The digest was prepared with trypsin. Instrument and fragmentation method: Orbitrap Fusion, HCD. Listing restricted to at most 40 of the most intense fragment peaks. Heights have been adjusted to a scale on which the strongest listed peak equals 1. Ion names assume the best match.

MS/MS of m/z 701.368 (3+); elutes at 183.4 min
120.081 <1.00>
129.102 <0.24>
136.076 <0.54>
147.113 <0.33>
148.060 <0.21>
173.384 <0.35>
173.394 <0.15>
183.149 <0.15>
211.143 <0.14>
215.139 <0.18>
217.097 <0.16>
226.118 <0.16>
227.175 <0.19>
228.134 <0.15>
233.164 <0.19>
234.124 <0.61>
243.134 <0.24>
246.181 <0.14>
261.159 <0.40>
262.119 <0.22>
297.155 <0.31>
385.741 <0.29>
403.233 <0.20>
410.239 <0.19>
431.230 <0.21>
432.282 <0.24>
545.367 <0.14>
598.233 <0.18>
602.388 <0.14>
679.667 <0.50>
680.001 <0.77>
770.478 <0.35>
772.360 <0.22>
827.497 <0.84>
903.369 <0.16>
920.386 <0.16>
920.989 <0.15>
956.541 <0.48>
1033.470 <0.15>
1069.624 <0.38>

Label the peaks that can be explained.
- 120.081: imm(F)
- 827.497: y9
- 234.124: a2
- 956.541: y10
- 261.159: internal FI
- 1069.624: y11
- 770.478: y8
- 147.113: y1
- 385.741: y8^2
- 432.282: y4
- 129.102: y1-H2O
- 243.134: internal LE
- 262.119: b2
- 233.164: internal FI-CO
- 227.175: internal IL
- 215.139: internal LE-CO
- 903.369: b9-NH3
- 226.118: internal GPA
- 920.386: b9
- 1033.470: b10
- 920.989: y19^2
- 246.181: y2
- 545.367: y5
- 602.388: y6

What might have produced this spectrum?
NFPDGANGFILEGPAGLSVVK
Estimated confidence: 0.99
Also possible: n/a

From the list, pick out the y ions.
y1, y2, y4, y5, y6, y8, y9, y10, y11 and y19.

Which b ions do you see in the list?
b2, b9 and b10.